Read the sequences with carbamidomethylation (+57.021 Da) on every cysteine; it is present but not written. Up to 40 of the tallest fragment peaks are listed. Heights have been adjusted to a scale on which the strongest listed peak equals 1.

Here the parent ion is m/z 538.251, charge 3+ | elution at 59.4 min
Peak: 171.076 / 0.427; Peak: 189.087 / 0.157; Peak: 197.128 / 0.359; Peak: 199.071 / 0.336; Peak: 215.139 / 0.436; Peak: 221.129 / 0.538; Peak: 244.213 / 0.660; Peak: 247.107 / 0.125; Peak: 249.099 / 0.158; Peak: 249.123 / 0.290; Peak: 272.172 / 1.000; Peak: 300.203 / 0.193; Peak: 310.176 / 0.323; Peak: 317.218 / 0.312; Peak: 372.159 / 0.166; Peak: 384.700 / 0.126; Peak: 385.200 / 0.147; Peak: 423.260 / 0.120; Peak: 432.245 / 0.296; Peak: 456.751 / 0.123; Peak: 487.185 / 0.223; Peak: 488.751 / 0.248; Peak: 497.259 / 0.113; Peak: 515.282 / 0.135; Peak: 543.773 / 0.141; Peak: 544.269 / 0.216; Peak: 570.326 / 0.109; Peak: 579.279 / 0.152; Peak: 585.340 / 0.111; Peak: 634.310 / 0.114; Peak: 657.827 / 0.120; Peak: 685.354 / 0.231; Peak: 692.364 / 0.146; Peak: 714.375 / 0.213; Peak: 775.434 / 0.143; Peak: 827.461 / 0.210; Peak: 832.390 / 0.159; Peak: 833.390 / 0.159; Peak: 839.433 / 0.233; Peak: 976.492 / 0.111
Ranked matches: {"ESEYQHFLM(+15.99)N(+0.98)GLK": "very strong, 99%"}
Modified residues: oxidation on M9 and deamidation on N10
Molecular formula: C71H105N17O24S
Calculated monoisotopic mass: 1611.7239 Da
Share of listed intensity explained: 28%
From protein: WH2 domain-containing protein (EHI_016130, C4MAN6)
Location: 178-190
Observed mass: 1611.731 Da
Residues the ladder does not order: E1-E3, Y4-Q5, G11-K13
Peaks accounted for:
317.218 y3
432.245 y4
579.279 y5
692.364 y6
839.433 y7
976.492 y8
488.751 y8 2+
634.310 y10 2+
515.282 y5-CH4SO
775.434 y7-CH4SO
456.751 y8-CH4SO 2+
544.269 y9-NH3 2+
199.071 b2-H2O
189.087 a2

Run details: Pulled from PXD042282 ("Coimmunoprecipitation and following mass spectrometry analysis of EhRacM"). The sample analysed here came from Entamoeba histolytica HM-1:IMSS. Recorded for this sample: strain: HM-1:IMSS; material: trophozoites; genotype: empty vector (pEhEx-HA mock); treatment: DSP crosslinking; medium: BIS medium; extract: anti-HA co-immunoprecipitation eluate. The peptides come from proteins digested with trypsin. These spectra were measured on Orbitrap Fusion Lumos.